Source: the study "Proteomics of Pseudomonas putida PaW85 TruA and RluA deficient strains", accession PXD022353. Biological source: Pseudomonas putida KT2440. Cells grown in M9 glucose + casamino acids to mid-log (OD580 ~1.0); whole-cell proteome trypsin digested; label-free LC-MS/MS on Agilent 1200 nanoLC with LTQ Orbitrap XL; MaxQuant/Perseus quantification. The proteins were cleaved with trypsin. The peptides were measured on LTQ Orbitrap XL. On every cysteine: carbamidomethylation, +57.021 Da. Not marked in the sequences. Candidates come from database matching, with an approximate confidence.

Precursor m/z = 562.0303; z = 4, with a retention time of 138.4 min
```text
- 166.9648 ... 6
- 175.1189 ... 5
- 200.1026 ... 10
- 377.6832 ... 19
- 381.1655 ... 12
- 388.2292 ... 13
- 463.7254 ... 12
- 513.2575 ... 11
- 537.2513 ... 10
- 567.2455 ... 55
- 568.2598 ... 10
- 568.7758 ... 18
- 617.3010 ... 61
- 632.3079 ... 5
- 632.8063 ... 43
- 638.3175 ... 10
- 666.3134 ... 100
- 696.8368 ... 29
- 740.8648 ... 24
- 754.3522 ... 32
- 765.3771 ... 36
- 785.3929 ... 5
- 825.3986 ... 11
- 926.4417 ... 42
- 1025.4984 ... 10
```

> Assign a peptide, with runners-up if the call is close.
{"HGWWVVAQQQVTAHGGDVNR": "99%"}

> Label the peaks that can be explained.
175.1189 (y1), 200.1026 (int. AQ), 377.6832 (y7²⁺), 381.1655 (b3), 388.2292 (y3), 463.7254 (y9²⁺), 513.2575 (y10²⁺), 567.2455 (b4), 568.7758 (y11-NH3²⁺), 617.3010 (y6), 632.3079 (y12-H2O²⁺), 632.8063 (y12-NH3²⁺), 638.3175 (a5), 666.3134 (b5), 696.8368 (y13-NH3²⁺), 740.8648 (y14²⁺), 754.3522 (y7), 765.3771 (b6), 825.3986 (y8), 926.4417 (y9), 1025.4984 (y10)

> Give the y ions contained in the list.
y1, y3, y6, y7, y8, y9, y10 and y14.

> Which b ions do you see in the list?
b3, b4, b5 and b6.

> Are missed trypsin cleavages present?
Missed sites: 0.

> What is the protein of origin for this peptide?
Carbohydrate-selective porin (oprB-I, Q88P34), residues 300 to 319.